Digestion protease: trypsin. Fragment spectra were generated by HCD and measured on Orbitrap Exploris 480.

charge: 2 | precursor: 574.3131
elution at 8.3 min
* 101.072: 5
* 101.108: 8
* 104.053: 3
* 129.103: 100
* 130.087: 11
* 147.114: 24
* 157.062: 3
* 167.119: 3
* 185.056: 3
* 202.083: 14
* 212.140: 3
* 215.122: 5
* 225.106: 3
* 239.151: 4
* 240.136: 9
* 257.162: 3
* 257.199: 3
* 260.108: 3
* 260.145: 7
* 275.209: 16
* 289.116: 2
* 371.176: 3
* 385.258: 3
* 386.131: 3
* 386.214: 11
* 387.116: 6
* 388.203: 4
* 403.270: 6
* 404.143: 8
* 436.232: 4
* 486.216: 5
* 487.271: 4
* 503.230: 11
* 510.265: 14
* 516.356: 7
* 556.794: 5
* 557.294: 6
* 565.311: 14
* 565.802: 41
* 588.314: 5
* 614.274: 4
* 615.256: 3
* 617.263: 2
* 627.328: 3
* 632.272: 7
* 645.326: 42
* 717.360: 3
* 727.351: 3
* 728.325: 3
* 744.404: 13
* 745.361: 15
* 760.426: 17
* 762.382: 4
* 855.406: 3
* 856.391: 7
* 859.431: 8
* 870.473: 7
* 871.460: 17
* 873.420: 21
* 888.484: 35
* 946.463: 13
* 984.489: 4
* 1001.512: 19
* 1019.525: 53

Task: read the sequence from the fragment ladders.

Precursor neutral mass is 1146.612 Da (m/z 574.3131, charge state 2+).

Start at 19.018 (water plus a proton) and follow the y series from the C-terminus:
y1 147.114: +128.096 = K
y2 275.209: +128.095 = K
y3 403.270: +128.061 = Q
y4 516.356: +113.086 = L/I
y6 760.426: +244.070 = a gap that may be D + E, or M(+15.99) + P (this step gives no order)
y7 888.484: +128.058 = Q
y8 1019.525: +131.041 = M
Beyond the last y ion, up to the whole peptide (MH+): 128.09 = K

The b-ion series, read from the N-terminus, with a start of 1.007 (one proton):
b2 260.145: +259.138 = a gap that may be K + M (this step gives no order)
b3 388.203: +128.058 = Q
b4 503.230: +115.027 = D
b5 632.272: +129.042 = E
b6 745.361: +113.089 = L/I
b7 873.420: +128.059 = Q
b8 1001.512: +128.092 = K
Gap from the last b ion to MH+ - H2O: 128.10 = K

The matched sequence, KMQDELQKK, has a theoretical mass of 1146.607 Da. These steps cannot tell L from I.

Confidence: 99%
Ions assigned:
imm(Q)	101.072
a1	101.108
imm(M)	104.053
y1-H2O	129.103
y1-NH3	130.087
y1	147.114
internal QK	257.162
y2-H2O	257.199
internal MQ	260.108
b2	260.145
y2	275.209
b3-NH3	371.176
y3-H2O	385.258
b3	388.203
y3	403.270
y7-NH3²⁺	436.232
b4	503.230
y8²⁺	510.265
y4	516.356
precursor-H2O²⁺	565.311
precursor-NH3²⁺	565.802
b5	632.272
a6	717.360
b6-H2O	727.351
b6-NH3	728.325
b6	745.361
y6	760.426
b7-H2O	855.406
b7-NH3	856.391
y7-H2O	870.473
y7-NH3	871.460
b7	873.420
y7	888.484
b8-NH3	984.489
b8	1001.512
y8	1019.525
Likely interfering peptide: SNSDVGTTPGGR, charge 2, m/z 574.27; its peaks: b2 202.083, b3 289.116, y4 386.214, b4 404.143, y6 588.314, y8 744.404, y9 859.431, y10 946.463